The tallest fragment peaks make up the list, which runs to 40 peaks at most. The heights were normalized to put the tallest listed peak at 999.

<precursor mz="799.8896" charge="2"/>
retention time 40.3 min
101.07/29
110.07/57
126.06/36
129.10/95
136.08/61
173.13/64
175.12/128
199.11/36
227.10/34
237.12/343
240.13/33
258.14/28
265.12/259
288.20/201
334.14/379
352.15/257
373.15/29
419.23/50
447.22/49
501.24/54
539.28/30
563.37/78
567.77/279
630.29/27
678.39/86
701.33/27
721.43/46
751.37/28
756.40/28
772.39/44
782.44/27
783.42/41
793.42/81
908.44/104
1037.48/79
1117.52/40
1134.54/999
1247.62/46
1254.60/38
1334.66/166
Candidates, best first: {"TYSLPEDDDFIKR": "99%"}
Mass error: +1.4 ppm
Share of listed intensity explained: 78%
Bonds covered: 9 of 12
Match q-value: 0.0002
Protein match: Coiled-coil domain-containing protein 93 (CCDC93, Q567U6)
Residues: 149-161
Species: Homo sapiens
Stretches of unproven order: T1-Y2, F10-K12
Fragment assignments:
136.08,imm. Y
175.12,y1
199.11,internal PE-CO
227.10,internal PE
237.12,a2
265.12,b2
334.14,b3-H2O
352.15,b3
447.22,b4-H2O
563.37,y4
567.77,y9++
678.39,y5
793.42,y6
908.44,y7
1037.48,y8
1117.52,y9-NH3
1134.54,y9
1247.62,y10
1334.66,y11

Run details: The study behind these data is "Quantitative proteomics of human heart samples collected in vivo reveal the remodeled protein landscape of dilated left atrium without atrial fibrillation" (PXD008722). Species: Homo sapiens. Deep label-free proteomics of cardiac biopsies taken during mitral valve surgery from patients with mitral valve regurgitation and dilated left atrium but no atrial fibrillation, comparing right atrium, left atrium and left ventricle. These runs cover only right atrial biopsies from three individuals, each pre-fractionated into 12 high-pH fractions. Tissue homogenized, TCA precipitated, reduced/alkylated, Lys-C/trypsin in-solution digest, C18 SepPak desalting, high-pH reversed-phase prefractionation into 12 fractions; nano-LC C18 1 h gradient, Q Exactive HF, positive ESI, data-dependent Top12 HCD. Experimental condition: material: right atrium biopsy; clinical group: mitral valve regurgitation; fraction: 12. The peptides come from proteins digested with trypsin. Spectra were acquired by HCD fragmentation.